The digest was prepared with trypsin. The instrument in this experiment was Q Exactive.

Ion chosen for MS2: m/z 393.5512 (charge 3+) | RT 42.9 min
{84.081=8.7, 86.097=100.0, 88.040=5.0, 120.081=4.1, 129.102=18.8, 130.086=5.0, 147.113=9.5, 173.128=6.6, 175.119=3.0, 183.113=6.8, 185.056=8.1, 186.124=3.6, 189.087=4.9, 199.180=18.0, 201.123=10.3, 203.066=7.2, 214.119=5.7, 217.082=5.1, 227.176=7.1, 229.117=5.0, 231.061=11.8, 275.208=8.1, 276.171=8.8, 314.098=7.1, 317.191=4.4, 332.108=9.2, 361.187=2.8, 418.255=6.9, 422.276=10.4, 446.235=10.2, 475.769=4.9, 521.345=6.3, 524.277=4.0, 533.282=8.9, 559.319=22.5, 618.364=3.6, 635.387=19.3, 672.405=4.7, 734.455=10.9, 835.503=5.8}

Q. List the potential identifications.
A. {"IDDTVNVFKK": "99%"}

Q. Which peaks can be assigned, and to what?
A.
- 84.081: Imm-K-NH3
- 86.097: Imm-L/I
- 88.040: Imm-D
- 120.081: Imm-F
- 129.102: y1-H2O
- 130.086: y1-NH3
- 147.113: y1
- 186.124: int. VN-CO
- 189.087: int. DT-CO
- 201.123: a2
- 203.066: int. DD-CO
- 214.119: int. VN
- 217.082: int. DT
- 229.117: b2
- 231.061: int. DD
- 275.208: y2
- 276.171: int. FK
- 314.098: int. DDT-H2O
- 332.108: int. DDT
- 361.187: int. NVF
- 418.255: y7(2+)
- 422.276: y3
- 475.769: y8(2+)
- 521.345: y4
- 524.277: y9-H2O(2+)
- 533.282: y9(2+)
- 618.364: y5-NH3
- 635.387: y5
- 734.455: y6
- 835.503: y7

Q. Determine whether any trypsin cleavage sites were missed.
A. 1 in total, after K9.